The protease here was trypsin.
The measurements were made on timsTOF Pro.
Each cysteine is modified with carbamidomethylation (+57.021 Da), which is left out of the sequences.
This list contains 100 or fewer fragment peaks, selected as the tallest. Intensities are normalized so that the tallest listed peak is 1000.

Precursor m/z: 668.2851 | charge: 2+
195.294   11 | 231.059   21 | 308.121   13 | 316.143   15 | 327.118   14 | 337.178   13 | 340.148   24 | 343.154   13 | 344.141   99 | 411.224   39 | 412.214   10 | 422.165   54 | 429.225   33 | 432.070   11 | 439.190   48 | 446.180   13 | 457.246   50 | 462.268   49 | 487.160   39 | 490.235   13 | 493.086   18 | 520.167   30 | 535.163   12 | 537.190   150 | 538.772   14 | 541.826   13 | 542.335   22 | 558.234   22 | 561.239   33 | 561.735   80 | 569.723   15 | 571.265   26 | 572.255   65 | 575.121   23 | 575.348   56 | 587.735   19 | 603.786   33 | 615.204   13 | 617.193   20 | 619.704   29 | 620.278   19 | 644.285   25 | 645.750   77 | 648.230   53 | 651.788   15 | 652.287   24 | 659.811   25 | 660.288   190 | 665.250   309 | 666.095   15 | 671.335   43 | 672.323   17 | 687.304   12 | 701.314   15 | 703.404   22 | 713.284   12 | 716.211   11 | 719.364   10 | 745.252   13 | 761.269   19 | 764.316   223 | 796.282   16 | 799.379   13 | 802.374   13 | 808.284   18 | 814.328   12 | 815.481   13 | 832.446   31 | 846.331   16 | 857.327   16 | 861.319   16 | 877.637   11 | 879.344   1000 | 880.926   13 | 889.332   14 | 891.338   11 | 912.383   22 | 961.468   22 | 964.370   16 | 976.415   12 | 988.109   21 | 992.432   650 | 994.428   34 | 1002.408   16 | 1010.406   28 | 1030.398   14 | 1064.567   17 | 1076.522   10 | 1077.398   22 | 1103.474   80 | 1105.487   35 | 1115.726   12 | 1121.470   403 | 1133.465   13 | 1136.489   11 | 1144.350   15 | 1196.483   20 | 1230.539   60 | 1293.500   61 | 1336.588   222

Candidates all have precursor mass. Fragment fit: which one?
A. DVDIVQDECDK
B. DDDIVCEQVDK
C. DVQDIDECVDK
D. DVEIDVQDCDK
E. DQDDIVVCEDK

Candidate D. The number of matched b and y ions is 3 for A, 2 for B, 3 for C, 12 for D and 0 for E.

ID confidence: 0.99
Fragment annotation: [(316.143, "a3"), (344.141, "b3"), (422.165, "y3"), (520.167, "y4-NH3"), (537.190, "y4"), (561.239, "y9^2+"), (572.255, "b5"), (648.230, "y5-NH3"), (665.250, "y5"), (671.335, "b6"), (764.316, "y6"), (799.379, "b7"), (861.319, "y7-H2O"), (879.344, "y7"), (992.432, "y8"), (1103.474, "y9-H2O"), (1121.470, "y9")]